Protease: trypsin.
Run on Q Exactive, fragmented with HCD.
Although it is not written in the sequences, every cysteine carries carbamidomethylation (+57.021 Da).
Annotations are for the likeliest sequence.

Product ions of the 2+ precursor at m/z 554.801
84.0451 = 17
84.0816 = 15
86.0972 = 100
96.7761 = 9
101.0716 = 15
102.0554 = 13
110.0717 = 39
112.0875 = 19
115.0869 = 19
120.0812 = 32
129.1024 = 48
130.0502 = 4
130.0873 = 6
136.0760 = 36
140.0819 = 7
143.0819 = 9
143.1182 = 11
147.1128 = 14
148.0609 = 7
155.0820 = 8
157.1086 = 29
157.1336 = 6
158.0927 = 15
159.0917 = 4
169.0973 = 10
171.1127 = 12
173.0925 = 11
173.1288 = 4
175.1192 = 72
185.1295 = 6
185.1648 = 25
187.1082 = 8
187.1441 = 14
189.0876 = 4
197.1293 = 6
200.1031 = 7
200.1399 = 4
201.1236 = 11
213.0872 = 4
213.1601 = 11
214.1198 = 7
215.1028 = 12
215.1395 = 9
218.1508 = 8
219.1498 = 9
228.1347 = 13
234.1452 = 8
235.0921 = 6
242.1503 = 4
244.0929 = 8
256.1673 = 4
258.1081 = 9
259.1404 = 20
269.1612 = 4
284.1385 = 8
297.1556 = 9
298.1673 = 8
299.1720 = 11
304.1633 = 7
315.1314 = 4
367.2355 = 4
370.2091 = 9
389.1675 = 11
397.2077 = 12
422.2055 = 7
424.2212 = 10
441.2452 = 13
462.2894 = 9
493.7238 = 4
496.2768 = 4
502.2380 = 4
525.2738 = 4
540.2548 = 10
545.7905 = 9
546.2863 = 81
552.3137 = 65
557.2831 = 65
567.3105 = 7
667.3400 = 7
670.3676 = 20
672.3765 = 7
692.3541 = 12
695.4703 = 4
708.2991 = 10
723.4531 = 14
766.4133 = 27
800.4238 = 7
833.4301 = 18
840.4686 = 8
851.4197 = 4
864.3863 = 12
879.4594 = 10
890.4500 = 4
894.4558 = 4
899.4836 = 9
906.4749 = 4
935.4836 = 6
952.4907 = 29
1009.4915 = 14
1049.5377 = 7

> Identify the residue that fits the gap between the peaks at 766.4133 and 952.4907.
The gap amounts to 186.0774; the matching residue is tryptophan (W) at residue mass 186.0793.

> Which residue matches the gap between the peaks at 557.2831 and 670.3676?
Observed 113.0845, residue mass 113.0841, matched to leucine or isoleucine (L/I).

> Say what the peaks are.
m/z 86.0972: L/I immonium
m/z 112.0875: R-NH3 immonium
m/z 136.0760: Y immonium
m/z 157.1086: y1-H2O
m/z 158.0927: y1-NH3
m/z 159.0917: W immonium
m/z 175.1192: y1
m/z 187.1082: int. VD-CO
m/z 215.1028: int. VD
m/z 259.1404: y2-NH3
m/z 422.2055: y3-NH3
m/z 540.2548: b4-NH3
m/z 545.7905: precursor-H2O^2
m/z 546.2863: precursor-NH3^2
m/z 552.3137: y4
m/z 557.2831: b4
m/z 667.3400: y5
m/z 670.3676: b5
m/z 766.4133: y6
m/z 833.4301: b6
m/z 952.4907: y7

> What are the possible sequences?
RWVDIYTR
Assignment confidence: confident, 99%
Other candidates: none close